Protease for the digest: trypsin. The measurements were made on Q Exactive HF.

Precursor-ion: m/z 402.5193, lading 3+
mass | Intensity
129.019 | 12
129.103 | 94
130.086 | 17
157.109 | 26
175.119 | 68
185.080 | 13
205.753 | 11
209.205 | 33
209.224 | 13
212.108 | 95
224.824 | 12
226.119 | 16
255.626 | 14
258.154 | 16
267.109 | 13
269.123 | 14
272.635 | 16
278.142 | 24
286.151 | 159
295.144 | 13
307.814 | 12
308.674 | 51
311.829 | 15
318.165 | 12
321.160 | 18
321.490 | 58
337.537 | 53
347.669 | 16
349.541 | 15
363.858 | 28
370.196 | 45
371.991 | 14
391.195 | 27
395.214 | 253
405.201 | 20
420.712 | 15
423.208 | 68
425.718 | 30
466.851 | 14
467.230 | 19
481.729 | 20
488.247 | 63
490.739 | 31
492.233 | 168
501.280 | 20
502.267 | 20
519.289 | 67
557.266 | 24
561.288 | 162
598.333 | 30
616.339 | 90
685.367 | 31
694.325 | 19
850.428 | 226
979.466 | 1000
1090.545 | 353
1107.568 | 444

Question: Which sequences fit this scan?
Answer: {"REHS(ph)PSREK": "98%"}

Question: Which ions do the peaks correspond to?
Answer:
| m/z | ion |
|---|---|
| 129.10 | y1-H2O |
| 130.09 | y1-NH3 |
| 212.11 | b3 2+ |
| 258.15 | a2 |
| 269.12 | b2-NH3 |
| 286.15 | b2 |
| 295.14 | b5-H3PO4 2+ |
| 308.67 | y5 2+ |
| 395.21 | a3 |
| 405.20 | b3-H2O |
| 423.21 | b3 |
| 492.23 | b4-H3PO4 |
| 501.28 | y4-H2O |
| 519.29 | y4 |
| 598.33 | y5-H2O |
| 616.34 | y5 |
| 685.37 | y6-H3PO4 |

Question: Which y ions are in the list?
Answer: y4 and y5.

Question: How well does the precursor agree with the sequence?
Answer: Against the calculated m/z of 402.5189, the error is +0.9 ppm.

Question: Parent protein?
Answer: Pre-mRNA-splicing factor 38B (Prpf38b, Q80SY5), residues 484 to 492.

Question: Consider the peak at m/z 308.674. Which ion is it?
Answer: That peak, m/z 308.674, is y5 2+: the last 5 residues (PSREK), charge 2+.